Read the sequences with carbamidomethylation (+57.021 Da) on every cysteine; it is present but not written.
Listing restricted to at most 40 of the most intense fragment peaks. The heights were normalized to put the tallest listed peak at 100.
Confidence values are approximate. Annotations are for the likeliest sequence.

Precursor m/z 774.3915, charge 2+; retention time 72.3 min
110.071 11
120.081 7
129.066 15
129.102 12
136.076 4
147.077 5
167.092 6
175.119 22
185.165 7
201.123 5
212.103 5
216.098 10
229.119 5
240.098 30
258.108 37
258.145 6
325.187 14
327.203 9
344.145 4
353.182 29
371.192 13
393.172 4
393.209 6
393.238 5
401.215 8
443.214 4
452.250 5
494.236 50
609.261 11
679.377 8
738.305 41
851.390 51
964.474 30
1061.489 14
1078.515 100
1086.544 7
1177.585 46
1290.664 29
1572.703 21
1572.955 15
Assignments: y1 = 175.119, y4 = 494.236, y5 = 609.261, y6 = 738.305, y7 = 851.390, y8 = 964.474, y9 = 1078.515, y10 = 1177.585, y11 = 1290.664, b2 = 258.108, b3 = 371.192, y9-NH3 = 1061.489, b2-H2O = 240.098, b3-H2O = 353.182, b4-H2O = 452.250, b6-H2O = 679.377, int LVN = 327.203, imm F = 120.081
Assignment: EQLVNLIEDFGDR
Confidence in the match: 99%
PTMs: none | Elemental formula: C67H106N18O24 | Mass error: +3.7 ppm | Intensity explained: 75% | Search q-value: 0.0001 | Neutral mass: 1546.768 Da | Order taken from the database: E1-Q2, F10-D12

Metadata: Species sampled: Schistosoma mansoni. Experimental condition: material: esophageal fragment; time: adult, 45 days after mouse infection. The peptides come from proteins digested with trypsin.